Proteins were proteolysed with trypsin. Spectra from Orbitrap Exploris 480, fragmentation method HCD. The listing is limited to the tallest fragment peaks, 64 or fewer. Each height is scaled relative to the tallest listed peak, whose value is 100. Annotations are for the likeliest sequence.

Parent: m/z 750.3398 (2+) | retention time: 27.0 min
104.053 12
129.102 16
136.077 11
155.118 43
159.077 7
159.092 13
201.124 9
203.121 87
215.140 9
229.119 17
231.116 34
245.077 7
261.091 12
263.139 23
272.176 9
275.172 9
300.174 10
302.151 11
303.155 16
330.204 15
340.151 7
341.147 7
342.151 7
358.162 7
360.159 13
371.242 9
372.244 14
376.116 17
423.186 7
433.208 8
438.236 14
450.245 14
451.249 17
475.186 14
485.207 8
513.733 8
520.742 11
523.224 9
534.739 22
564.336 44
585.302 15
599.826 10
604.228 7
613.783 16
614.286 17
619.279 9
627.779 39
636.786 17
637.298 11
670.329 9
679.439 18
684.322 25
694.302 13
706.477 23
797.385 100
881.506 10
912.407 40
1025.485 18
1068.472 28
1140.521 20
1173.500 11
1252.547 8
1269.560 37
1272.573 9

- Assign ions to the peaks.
  275.172 y2+, 438.236 y3+, 585.302 y4+, 797.385 y6+, 912.407 y7+, 1025.485 y8+, 1140.521 y9+, 1269.560 y10+, 231.116 b2+, 360.159 b3+, 475.186 b4+, 129.102 y1-H2O+, 1252.547 y10-NH3+, 342.151 b3-H2O+, 203.121 a2+, 340.151 internal-EDL-H2O, 358.162 internal-EDL, 376.116 internal-MED, 104.053 Imm-M, 136.077 Imm-Y

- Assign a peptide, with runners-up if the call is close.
  VMEDLDPDFYQK
Probability correct: 0.99